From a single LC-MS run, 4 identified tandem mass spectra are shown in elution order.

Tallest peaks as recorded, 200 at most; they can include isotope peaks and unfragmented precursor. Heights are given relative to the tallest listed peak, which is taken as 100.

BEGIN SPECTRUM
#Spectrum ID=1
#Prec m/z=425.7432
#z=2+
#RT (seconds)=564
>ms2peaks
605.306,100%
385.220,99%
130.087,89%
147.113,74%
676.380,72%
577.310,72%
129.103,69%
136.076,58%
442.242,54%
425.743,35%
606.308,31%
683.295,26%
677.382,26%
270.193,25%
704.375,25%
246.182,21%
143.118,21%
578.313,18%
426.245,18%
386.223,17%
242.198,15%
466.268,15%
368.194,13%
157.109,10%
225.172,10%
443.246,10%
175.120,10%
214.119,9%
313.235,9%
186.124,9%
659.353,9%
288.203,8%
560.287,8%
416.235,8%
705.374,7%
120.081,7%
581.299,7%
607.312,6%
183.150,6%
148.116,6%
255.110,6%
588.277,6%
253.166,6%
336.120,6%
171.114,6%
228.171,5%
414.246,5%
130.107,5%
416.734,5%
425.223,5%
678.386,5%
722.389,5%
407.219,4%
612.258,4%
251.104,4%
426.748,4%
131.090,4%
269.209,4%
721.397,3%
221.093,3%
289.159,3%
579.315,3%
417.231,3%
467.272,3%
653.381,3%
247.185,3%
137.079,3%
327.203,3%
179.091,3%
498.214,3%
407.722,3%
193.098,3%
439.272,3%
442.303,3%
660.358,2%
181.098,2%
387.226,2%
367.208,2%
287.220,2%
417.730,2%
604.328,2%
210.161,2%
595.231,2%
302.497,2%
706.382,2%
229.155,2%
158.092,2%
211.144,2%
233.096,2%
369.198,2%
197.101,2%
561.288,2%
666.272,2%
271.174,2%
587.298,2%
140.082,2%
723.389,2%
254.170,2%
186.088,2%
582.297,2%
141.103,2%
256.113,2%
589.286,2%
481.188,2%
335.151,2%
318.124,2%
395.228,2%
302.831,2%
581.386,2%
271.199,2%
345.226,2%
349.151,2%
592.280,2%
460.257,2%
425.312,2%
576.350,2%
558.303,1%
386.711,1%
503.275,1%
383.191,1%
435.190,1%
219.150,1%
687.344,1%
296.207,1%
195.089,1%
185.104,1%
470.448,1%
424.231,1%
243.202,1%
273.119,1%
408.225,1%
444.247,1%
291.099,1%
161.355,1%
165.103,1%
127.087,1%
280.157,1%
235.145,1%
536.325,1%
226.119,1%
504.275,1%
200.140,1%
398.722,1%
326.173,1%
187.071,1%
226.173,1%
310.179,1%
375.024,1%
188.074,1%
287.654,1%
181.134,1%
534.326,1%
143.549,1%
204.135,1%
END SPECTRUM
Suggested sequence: RIN(deam)GYVK (almost certain, 98%)
Peak assignments:
129.103: y1-H2O+
130.087: y1-NH3+
130.107: y1-H2O+ 13C
131.090: y1-NH3+ 13C
136.076: immonium Y
137.079: immonium Y 13C
147.113: y1+
148.116: y1+ 13C
193.098: int(GY-CO)
221.093: int(GY)
228.171: y2-H2O+
229.155: y2-NH3+
242.198: a2+
243.202: a2+ 13C
246.182: y2+
247.185: y2+ 13C
253.166: b2-NH3+
254.170: b2-NH3+ 13C
270.193: b2+
271.199: b2+ 13C
336.120: int(N(deam)GY)
367.208: b3-H2O+
368.194: b3-NH3+
369.198: b3-NH3+ 13C
385.220: b3+
386.223: b3+ 13C
387.226: b3+ 13C2
414.246: a4+
425.743: precursor++
426.245: precursor++ 13C
426.748: precursor++ 13C2
435.190: int(N(deam)GYV)
442.242: b4+
443.246: b4+ 13C
444.247: b4+ 13C2
466.268: y4+
467.272: y4+ 13C
577.310: a5+
578.313: a5+ 13C
579.315: a5+ 13C2
581.299: y5+
587.298: b5-H2O+
588.277: b5-NH3+
605.306: b5+
606.308: b5+ 13C
607.312: b5+ 13C2
676.380: a6+
677.382: a6+ 13C
678.386: a6+ 13C2
687.344: b6-NH3+
704.375: b6+
705.374: b6+ 13C
706.382: b6+ 13C2

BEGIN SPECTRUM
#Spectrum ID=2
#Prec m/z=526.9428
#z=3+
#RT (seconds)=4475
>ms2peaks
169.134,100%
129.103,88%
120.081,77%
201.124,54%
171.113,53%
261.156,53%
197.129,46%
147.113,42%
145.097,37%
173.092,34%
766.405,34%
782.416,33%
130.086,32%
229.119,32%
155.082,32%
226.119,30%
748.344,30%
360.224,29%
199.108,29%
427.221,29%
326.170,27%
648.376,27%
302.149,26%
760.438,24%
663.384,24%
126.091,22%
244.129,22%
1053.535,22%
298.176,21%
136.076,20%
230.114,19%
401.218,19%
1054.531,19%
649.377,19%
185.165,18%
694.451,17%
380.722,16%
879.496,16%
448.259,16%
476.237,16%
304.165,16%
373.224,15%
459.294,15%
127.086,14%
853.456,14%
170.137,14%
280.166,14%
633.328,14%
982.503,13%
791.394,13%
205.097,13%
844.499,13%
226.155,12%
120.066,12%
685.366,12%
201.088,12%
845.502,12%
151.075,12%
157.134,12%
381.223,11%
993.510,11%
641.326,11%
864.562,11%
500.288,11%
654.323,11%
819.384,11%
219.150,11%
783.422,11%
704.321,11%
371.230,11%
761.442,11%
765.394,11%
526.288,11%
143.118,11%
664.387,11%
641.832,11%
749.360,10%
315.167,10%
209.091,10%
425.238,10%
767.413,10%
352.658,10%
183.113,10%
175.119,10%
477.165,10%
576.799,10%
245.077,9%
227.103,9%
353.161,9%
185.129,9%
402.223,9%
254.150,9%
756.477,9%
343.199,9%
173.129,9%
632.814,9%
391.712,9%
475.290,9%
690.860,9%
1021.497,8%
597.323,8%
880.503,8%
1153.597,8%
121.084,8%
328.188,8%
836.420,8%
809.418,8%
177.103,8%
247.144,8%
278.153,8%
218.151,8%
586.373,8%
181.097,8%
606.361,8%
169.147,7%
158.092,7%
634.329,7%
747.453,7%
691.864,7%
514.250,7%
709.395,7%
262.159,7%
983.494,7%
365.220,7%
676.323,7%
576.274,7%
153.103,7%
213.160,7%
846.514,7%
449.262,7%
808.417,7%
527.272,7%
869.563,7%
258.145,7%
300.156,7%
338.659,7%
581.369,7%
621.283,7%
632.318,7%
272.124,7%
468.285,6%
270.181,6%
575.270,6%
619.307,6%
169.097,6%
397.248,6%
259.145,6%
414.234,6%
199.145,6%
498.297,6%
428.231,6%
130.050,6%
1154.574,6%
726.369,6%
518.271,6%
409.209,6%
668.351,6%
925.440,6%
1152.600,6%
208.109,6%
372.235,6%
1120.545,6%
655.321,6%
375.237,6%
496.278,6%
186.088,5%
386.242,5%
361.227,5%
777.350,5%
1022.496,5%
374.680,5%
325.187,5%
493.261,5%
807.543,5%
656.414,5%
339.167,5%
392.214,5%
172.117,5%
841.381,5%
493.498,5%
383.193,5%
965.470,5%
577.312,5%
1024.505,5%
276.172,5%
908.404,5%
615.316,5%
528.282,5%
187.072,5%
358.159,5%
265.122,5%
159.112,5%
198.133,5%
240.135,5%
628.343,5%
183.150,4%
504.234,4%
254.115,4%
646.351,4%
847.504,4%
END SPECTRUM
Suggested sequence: TPVEVAEAPGFVVNK + a sodium ion in place of a proton (+21.982 Da) (site open) (highly likely, 90%)
Peak assignments:
120.081: immonium F
121.084: immonium F 13C
129.103: y1-H2O+
130.086: y1-NH3+
147.113: y1+
171.113: a2+
172.117: a2+ 13C
181.097: b2-H2O+
199.108: b2+
226.119: int(APG)
244.129: y2-NH3+
261.156: y2+
262.159: y2+ 13C
270.181: a3+
280.166: b3-H2O+
298.176: b3+
300.156: int(EVA)
302.149: int(PGF)
304.165: int(GFV)
326.170: int(PVE)
328.188: int(VEV)
343.199: y3-NH3+
360.224: y3+
361.227: y3+ 13C
380.722: y7++
381.223: y7++ 13C
401.218: int(PGFV)
402.223: int(PGFV) 13C
409.209: b4-H2O+
425.238: int(PVEV)
427.221: b4+
459.294: y4+
493.261: y14+++
496.278: int(PVEVA)
500.288: int(PGFVV)
518.271: y10-H2O++
576.799: y11++
597.323: b6+
606.361: y5+
632.318: y12-H2O++
632.814: y12-NH3++
641.326: y12++
641.832: y12++ 13C
646.351: y6-NH3+
663.384: y6+
664.387: y6+ 13C
690.860: y13++
748.344: b7+
760.438: y7+
761.442: y7+ 13C
791.394: a8+
819.384: b8+
965.470: y9-NH3+
982.503: y9+
1053.535: y10+
1054.531: y10+ 13C
1152.600: y11+
1153.597: y11+ 13C

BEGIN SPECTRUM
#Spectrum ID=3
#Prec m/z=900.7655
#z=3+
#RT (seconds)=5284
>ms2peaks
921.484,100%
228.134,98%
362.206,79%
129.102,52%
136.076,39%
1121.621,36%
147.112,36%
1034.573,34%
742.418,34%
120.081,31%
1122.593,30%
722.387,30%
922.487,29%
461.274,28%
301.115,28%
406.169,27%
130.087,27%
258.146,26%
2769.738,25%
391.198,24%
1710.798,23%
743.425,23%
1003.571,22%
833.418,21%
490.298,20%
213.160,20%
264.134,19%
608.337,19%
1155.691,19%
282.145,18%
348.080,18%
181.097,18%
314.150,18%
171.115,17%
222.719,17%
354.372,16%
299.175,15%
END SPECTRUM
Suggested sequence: INYQNAQGDM(ox)PTTQSIAQNFVSQK via the M+1 peak (highly likely, 85%)
Peak assignments:
120.081: immonium F
129.102: y1-H2O+
130.087: y1-NH3+
136.076: immonium Y
147.112: y1+
228.134: b2+
258.146: y2-NH3+
301.115: int(QGD)
314.150: int(QNA)
362.206: y3+
391.198: b3+
461.274: y4+
608.337: y5+
722.387: y6+
833.418: y7-NH3+
921.484: y8+
922.487: y8+ 13C
1034.573: y9+
1121.621: y10+

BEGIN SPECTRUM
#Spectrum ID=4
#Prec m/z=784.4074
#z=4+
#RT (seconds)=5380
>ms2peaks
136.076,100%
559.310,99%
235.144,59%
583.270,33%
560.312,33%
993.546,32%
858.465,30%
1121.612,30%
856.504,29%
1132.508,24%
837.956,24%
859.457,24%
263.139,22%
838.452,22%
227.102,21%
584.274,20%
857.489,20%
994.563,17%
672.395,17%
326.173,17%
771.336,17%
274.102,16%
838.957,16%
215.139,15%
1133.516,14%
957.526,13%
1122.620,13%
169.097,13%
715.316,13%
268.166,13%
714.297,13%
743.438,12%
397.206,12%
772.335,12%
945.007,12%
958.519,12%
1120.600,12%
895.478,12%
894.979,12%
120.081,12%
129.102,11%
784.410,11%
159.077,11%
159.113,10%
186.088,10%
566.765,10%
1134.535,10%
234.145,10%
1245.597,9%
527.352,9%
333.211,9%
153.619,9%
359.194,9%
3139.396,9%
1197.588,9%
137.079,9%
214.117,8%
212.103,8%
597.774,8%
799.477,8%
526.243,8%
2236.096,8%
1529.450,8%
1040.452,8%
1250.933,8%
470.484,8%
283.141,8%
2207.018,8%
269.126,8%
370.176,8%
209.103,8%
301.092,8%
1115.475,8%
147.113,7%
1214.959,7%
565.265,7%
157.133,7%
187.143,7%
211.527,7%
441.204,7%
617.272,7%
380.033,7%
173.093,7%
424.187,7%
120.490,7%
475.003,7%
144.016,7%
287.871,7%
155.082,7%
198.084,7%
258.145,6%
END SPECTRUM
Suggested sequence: TGDITKEDSDAIVNPANSALQHGGGAALAIAR via the M+1 peak (highly likely, 85%); TGDITKEDSDAIVN(deam)PANSALQHGGGAALAIAR (less likely, 5%)
Peak assignments, assuming the first:
159.077: b2+
274.102: b3+
799.477: y9+
837.956: y18++
838.452: y18++ 13C
838.957: y18++ 13C2
856.504: y10+
894.979: y19++
895.478: y19++ 13C
993.546: y11+
1115.475: b11-H2O+
1121.612: y12+
1122.620: y12+ 13C

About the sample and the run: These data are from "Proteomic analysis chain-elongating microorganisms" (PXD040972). Sample details: organism: Clostridium kluyveri-dominated enrichment culture; material: cell pellet; medium: mineral medium. Protease used: trypsin. For these measurements the instrument was Q Exactive and fragmentation was done by HCD.